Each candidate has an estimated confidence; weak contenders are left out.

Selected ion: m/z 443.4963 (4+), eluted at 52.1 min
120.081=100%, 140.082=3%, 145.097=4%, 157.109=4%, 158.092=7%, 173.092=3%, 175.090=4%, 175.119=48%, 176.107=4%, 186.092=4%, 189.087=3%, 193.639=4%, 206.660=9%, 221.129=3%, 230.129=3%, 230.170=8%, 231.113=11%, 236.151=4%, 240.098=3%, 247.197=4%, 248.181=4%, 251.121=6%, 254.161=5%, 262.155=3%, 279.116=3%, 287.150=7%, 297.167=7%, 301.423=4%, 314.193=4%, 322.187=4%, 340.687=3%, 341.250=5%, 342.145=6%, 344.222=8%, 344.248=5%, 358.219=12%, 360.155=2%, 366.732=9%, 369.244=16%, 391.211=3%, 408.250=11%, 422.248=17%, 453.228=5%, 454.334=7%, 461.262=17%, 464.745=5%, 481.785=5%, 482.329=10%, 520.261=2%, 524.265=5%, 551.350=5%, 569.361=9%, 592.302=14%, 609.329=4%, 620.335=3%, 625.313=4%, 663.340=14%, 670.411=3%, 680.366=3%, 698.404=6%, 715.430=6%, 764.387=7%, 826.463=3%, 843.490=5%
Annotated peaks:
- 175.119: y1
- 609.329: y4
- 680.366: y5
- 340.687: y5++
- 391.211: y6++
- 464.745: y7++
- 193.639: b1++
- 715.430: b4
- 358.219: b4++
- 843.490: b5
- 422.248: b5++
- 157.109: y1-H2O
- 158.092: y1-NH3
- 314.193: y2-NH3
- 461.262: y3-NH3
- 592.302: y4-NH3
- 663.340: y5-NH3
- 764.387: y6-NH3
- 520.261: y8-NH3++
- 482.329: b2-NH3
- 569.361: b3-NH3
- 698.404: b4-NH3
- 826.463: b5-NH3
- 145.097: int. TA-CO
- 173.092: int. TA
- 251.121: int. MF-CO
- 279.116: int. MF
- 120.081: Imm-F
- 230.170: cleaved tag
Peptide: (+229.16)-RISEQFTAMFRR
Conf.: very strong, 99%
Cleavages seen: 7 of 11; Observed mass: 1769.956 Da

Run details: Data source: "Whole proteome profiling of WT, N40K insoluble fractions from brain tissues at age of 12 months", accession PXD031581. The origin of the sample is Mus musculus. Sample details: run type: fraction series; material: hippocampus; time: 12 months of age; extract: RIPA-insoluble fraction (8 M urea, 2% SDS); tmt mix: wild type and N40K transgenic; fraction: 33. The protease here was trypsin. Recorded with HCD fragmentation (instrument: Q Exactive HF).